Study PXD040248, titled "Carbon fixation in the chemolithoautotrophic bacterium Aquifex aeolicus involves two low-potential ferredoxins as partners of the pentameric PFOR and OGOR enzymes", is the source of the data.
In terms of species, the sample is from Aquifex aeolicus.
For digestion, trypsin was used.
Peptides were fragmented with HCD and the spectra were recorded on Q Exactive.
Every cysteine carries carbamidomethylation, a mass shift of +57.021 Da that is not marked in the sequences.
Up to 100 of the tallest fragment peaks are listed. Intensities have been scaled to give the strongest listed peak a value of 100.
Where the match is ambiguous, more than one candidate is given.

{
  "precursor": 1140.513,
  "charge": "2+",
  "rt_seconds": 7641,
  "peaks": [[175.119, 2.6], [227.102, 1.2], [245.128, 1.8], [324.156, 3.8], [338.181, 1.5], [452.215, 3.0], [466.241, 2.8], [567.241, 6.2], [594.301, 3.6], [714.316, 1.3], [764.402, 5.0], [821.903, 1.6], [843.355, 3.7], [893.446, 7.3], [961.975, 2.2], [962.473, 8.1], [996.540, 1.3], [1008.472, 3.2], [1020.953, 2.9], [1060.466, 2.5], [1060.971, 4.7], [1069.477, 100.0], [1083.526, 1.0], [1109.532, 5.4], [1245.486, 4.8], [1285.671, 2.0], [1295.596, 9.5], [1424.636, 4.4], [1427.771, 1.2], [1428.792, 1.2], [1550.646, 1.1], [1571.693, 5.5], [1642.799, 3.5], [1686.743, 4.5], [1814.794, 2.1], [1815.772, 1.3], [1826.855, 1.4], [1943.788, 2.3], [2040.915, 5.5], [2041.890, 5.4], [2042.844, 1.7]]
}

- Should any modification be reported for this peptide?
  No modifications to list.

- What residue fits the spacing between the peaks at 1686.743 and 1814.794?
  Here the gap is 128.051, a match for glutamine (Q) with its residue mass of 128.059.

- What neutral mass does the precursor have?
  2279.011 Da, which is the difference m/z − 1.00728 multiplied by 2.

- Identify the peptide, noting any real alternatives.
  #1 AAPPEQDFEWTDEGIQGAYR - 99%

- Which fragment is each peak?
  m/z 175.119: y1
m/z 338.181: y2
m/z 466.241: y4
m/z 594.301: y5
m/z 764.402: y7
m/z 893.446: y8
m/z 1008.472: y9
m/z 1109.532: y10
m/z 1295.596: y11
m/z 1424.636: y12
m/z 1571.693: y13
m/z 2040.915: y17
m/z 1020.953: y17^2+
m/z 1069.477: y18^2+
m/z 1686.743: b15
m/z 1814.794: b16
m/z 1060.466: y18-H2O^2+
m/z 1060.971: y18-NH3^2+
m/z 227.102: internal PE
m/z 324.156: internal PPE
m/z 452.215: internal PPEQ
m/z 567.241: internal PPEQD